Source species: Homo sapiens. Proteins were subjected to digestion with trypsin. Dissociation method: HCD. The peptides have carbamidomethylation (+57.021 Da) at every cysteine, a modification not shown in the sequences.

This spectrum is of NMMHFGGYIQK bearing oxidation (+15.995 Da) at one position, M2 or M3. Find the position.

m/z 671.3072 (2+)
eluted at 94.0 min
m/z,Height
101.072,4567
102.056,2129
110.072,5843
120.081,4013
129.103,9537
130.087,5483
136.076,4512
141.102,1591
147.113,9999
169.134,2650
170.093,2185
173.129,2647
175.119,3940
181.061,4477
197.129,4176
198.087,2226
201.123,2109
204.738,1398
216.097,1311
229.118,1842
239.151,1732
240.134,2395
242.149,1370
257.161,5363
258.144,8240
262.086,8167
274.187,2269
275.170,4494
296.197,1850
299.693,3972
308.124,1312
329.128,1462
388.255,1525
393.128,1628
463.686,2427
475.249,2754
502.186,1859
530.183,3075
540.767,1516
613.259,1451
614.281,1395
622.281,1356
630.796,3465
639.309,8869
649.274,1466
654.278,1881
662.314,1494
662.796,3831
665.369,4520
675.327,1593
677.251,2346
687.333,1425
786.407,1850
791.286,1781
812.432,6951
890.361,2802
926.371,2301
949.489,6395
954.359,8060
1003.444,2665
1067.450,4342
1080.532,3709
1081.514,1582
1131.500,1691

The modification is located at M2, i.e. NM(ox)MHFGGYIQK. Agreement with b2 at 262.086, y9 2+ at 540.767 and y9 at 1080.532 is found for M2 but not for M3.

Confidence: 99%
Matched peaks: 101.072 (Q immonium), 110.072 (H immonium), 120.081 (F immonium), 129.103 (y1-H2O), 130.087 (y1-NH3), 136.076 (Y immonium), 147.113 (y1), 198.087 (b2-CH4SO), 242.149 (internal-IQ), 257.161 (y2-H2O), 258.144 (y2-NH3), 262.086 (b2), 275.170 (y2), 329.128 (b3-CH4SO), 388.255 (y3), 393.128 (b3), 475.249 (y8 2+), 502.186 (a4), 530.183 (b4), 540.767 (y9 2+), 613.259 (b5-CH4SO), 614.281 (y10 2+), 639.309 (p-CH4SO 2+), 662.796 (p-NH3 2+), 665.369 (y6), 677.251 (b5), 791.286 (b7), 812.432 (y7), 890.361 (b8-CH4SO), 926.371 (a8), 949.489 (y8), 954.359 (b8), 1003.444 (b9-CH4SO), 1067.450 (b9), 1080.532 (y9), 1131.500 (b10-CH4SO)